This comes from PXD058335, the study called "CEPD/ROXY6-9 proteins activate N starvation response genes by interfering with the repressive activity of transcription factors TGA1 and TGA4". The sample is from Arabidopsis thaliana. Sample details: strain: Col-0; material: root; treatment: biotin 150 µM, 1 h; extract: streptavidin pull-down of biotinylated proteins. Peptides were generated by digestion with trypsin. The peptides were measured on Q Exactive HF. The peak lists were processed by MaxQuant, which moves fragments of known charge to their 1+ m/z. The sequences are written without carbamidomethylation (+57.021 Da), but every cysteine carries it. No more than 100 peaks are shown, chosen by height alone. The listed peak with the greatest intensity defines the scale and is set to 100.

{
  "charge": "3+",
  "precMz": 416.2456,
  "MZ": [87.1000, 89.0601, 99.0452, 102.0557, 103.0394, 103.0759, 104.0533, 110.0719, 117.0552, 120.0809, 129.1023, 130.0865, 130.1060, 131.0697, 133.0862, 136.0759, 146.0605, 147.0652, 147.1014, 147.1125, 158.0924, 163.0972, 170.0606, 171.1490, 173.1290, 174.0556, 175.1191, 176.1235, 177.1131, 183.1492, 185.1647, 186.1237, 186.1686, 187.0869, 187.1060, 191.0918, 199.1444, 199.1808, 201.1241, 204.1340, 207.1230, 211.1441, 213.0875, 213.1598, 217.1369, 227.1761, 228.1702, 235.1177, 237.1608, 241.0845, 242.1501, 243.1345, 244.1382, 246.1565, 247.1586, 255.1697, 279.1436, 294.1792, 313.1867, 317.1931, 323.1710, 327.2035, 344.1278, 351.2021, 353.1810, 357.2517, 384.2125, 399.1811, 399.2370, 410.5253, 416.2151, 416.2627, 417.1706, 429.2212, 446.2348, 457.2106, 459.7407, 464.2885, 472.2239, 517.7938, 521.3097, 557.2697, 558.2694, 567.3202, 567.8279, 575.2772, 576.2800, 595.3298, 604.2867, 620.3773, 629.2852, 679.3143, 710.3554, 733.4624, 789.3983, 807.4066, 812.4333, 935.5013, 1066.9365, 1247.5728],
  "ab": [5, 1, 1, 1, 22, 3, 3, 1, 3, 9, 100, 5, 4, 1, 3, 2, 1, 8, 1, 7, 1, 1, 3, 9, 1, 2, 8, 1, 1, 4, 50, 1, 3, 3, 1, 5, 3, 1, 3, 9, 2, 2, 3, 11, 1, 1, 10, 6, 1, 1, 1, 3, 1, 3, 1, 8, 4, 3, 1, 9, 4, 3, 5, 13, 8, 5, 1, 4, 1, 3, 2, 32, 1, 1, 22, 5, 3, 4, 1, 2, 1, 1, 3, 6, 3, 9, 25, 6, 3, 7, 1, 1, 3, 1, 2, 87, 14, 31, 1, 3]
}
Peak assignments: 147.1125: y1 +K, 204.1340: y2 +G, 351.2021: y3 +F, 464.2885: y4 +L, 595.3298: y5 +M, 710.3554: y6 +D, 807.4066: y7 +P, 935.5013: y8 +K, 517.7938: y9++ +V, 567.3202: y10++ +V, 213.1598: b2 +LV, 129.1023: y1-H2O, 130.0865: y1-NH3, 186.1237: y2-H2O, 187.1060: y2-NH3, 789.3983: y7-H2O, 459.7407: y8-NH3++, 185.1647: a2, 344.1278: internal PDM, 457.2106: internal PDML, 472.2239: internal KPDM, 104.0533: immonium M, 120.0809: immonium F, 130.1060: y1-H2O 13C, 186.1686: a2 13C
Proposed sequence: LVVKPDMLFGK (0.99)
Precursor mass error: -0.4 ppm
Bond coverage: 10 of 10
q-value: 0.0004
Precursor neutral mass: 1245.715 Da